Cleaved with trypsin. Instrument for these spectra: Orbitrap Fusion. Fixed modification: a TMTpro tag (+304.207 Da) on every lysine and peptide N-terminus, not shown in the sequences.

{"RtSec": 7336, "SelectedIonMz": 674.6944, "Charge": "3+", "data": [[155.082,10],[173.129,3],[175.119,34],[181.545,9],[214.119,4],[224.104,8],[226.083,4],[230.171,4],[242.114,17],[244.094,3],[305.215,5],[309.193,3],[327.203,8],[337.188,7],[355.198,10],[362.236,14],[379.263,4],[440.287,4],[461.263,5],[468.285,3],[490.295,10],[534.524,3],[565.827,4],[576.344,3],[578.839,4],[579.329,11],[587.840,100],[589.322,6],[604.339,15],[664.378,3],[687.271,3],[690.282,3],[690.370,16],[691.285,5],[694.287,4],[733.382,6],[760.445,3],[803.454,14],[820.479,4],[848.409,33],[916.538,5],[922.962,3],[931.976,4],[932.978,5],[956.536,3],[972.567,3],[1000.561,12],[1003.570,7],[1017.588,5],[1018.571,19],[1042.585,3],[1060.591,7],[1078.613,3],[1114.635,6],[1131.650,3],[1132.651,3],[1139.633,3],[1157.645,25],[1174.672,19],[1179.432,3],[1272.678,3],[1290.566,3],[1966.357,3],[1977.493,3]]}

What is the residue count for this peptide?
Residues: 15.

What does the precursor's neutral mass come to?
A neutral mass of 2021.061 Da follows from (m/z − 1.00728) × 3.

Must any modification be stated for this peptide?
No, none to report.

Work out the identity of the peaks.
{"PG internal": 155.082, "y1": 175.119, "PGS-H2O internal": 224.104, "NE-H2O internal": 226.083, "PGS internal": 242.114, "NE internal": 244.094, "cleaved tag": 305.215, "PGSL internal": 355.198, "b1": 362.236, "y3-NH3": 461.263, "PGSLL internal": 468.285, "b2": 490.295, "a3": 576.344, "y10-H2O^2": 578.839, "y10-NH3^2": 579.329, "y10^2": 587.840, "y4-NH3": 589.322, "b3": 604.339, "y5-NH3": 690.370, "b4": 733.382, "y6-NH3": 803.454, "y6": 820.479, "b5": 848.409, "y7-NH3": 916.538, "y8-NH3": 1003.570, "y9-NH3": 1060.591, "y10-NH3": 1157.645, "y10": 1174.672, "y11-NH3": 1272.678}

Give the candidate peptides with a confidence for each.
GQNEDPGSLLTQFRR (near certain, 99%)

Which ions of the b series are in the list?
b1, b2, b3, b4 and b5.